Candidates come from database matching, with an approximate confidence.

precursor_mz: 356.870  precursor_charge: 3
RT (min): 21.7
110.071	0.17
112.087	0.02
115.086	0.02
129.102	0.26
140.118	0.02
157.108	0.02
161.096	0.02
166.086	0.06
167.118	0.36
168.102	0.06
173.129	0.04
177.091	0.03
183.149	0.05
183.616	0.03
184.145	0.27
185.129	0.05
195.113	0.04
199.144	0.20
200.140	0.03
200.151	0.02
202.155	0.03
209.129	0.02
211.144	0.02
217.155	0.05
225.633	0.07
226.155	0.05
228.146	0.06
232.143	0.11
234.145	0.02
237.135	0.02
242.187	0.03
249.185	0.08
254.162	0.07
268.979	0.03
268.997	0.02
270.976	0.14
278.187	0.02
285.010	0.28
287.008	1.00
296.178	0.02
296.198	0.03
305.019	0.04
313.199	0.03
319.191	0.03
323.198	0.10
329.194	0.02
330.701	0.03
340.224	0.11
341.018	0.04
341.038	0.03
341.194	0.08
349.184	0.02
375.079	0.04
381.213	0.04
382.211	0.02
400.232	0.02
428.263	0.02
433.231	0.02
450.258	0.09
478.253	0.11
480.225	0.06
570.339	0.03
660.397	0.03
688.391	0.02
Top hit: RPSHPLKSF
Certainty: 90%
Mods: none
Monoisotopic mass: 1067.5876 Da
Matched intensity: 16%
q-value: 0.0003
Protein match: Neogenin (NEO1, Q92859)
Order not fixed by the main ion series: R1-P2, P5-L6, K7-S8
Identified fragments:
- 110.07: H immonium
- 112.09: R-NH3 immonium
- 166.09: y1
- 237.14: b2-NH3
- 254.16: b2
- 296.18: y5^2
- 313.20: a3
- 341.19: b3
- 381.21: y3
- 400.23: b7-NH3^2
- 450.26: a4
- 478.25: b4
- 660.40: a6
- 688.39: b6

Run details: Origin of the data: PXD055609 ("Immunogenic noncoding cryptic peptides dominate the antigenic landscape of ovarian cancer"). The sample analysed here came from Homo sapiens. Sample conditions: clinical group: metastatic ovarian cancer; extract: HLA class I immunopeptidome. The spectra come from peptides that were not subjected to protease digestion. Fragmentation: HCD; instrument: Orbitrap Eclipse.